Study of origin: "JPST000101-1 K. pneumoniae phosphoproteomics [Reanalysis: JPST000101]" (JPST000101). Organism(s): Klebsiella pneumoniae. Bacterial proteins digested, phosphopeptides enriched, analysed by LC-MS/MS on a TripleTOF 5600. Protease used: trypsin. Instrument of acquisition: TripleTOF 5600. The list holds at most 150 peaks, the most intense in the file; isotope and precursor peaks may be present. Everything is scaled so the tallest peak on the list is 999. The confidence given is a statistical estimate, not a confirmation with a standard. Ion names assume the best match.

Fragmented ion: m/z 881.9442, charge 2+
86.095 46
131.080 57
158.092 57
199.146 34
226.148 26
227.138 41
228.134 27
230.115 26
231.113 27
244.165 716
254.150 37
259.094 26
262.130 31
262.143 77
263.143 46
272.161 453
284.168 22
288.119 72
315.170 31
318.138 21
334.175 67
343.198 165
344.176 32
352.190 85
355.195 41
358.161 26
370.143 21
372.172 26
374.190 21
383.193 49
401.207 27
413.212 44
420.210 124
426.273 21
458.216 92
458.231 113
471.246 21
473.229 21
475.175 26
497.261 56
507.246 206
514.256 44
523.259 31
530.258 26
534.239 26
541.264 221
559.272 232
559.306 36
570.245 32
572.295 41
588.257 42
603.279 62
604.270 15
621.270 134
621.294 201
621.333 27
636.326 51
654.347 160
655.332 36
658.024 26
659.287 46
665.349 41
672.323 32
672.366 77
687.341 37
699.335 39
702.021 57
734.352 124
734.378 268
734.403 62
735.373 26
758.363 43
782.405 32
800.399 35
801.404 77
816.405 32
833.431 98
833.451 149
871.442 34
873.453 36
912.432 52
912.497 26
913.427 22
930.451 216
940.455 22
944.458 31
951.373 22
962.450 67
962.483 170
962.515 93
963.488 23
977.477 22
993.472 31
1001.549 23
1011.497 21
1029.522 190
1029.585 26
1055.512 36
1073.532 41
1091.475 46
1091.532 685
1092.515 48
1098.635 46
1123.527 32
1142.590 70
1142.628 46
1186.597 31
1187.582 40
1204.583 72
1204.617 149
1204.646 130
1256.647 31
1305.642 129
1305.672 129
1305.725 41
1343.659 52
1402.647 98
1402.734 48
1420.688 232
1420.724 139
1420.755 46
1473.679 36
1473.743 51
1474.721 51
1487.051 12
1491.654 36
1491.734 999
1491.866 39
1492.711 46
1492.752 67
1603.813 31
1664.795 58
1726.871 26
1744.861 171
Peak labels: 1491.73 -> y14 | 244.17 -> a2 | 1091.53 -> y10 | 272.16 -> b2 | 734.38 -> y7 | 559.27 -> b5 | 1420.69 -> y13 | 541.26 -> b5-H2O | 930.45 -> b8 | 507.25 -> y5 | 621.29 -> y6 | 1029.52 -> b9 | 962.48 -> y9 | 343.20 -> b3 | 654.35 -> b6-H2O | 1204.62 -> y11 | 1305.64 -> y12 | 420.21 -> y4 | 458.23 -> b4 | 833.43 -> y8 | 1402.65 -> y13-H2O | 262.14 -> y2 | 672.37 -> b6 | 801.40 -> b7 | 288.12 -> int. ADT | 1142.59 -> b10 | 603.28 -> y6-H2O | 131.08 -> a1 | 912.43 -> b8-H2O | 1343.66 -> b12 | 1474.72 -> y14-NH3 | 86.10 -> imm. L/I | 1073.53 -> y10-H2O | 1187.58 -> y11-NH3 | 254.15 -> b2-H2O | 1473.68 -> y14-H2O | 816.41 -> y8-NH3 | 315.17 -> y3-H2O | 944.46 -> y9-H2O | 1186.60 -> y11-H2O | 1256.65 -> b11 | 228.13 -> int. LN | 401.21 -> int. LADT | 259.09 -> int. EE | 358.16 -> int. EEV | 963.49 -> y9 isotope | 913.43 -> b8-H2O isotope | 473.23 -> y9-NH3++ | 1011.50 -> b9-H2O | 471.25 -> int. LEEV | 604.27 -> y6-NH3
Ranking:
1. (+57.02)-TLADTLEEVLNSSADK: 0.35
Neutral mass: 1761.874 Da